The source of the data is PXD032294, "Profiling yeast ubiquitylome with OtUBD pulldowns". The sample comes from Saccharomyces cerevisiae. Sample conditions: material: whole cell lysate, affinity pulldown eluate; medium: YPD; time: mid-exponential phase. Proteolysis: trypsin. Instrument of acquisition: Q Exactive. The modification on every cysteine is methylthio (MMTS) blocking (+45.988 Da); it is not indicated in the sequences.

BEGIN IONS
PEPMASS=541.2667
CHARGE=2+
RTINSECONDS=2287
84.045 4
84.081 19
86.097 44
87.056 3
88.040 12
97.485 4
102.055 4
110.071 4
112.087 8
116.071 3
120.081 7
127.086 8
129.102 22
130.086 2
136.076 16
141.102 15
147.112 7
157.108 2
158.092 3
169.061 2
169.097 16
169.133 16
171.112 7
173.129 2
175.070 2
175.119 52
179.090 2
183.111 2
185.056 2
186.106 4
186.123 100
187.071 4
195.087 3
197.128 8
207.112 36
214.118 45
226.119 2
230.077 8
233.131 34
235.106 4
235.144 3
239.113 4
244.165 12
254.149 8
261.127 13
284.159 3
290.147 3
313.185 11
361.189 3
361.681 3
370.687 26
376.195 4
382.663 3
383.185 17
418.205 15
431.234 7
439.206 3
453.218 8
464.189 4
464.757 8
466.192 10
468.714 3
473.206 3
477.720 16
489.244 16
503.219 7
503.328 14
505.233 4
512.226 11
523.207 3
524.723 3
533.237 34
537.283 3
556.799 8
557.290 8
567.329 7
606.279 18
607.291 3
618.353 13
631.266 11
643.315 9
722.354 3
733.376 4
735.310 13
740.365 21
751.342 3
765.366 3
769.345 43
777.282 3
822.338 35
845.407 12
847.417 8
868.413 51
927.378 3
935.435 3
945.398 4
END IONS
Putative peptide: NVVYTESNR (confidence 0.99)
Monoisotopic mass: 1080.5200 Da; Error: -1.1 ppm; Explained intensity: 33%; Bond coverage: 6 of 8; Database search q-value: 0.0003; Protein: pH-response regulator protein palF/RIM8 (RIM8, P53179); Residues: 379-387; Protein's organism: Saccharomyces cerevisiae; Stretches of unproven order: N1-V2, S7-N8
Assignments:
* 175.119 = y1
* 376.195 = y3
* 505.233 = y4
* 606.279 = y5
* 769.345 = y6
* 868.413 = y7
* 214.118 = b2
* 313.185 = b3
* 157.108 = y1-H2O
* 158.092 = y1-NH3
* 751.342 = y6-H2O
* 87.056 = a1
* 186.123 = a2
* 84.045 = Imm-E-H2O
* 102.055 = Imm-E
* 112.087 = Imm-R-NH3
* 136.076 = Imm-Y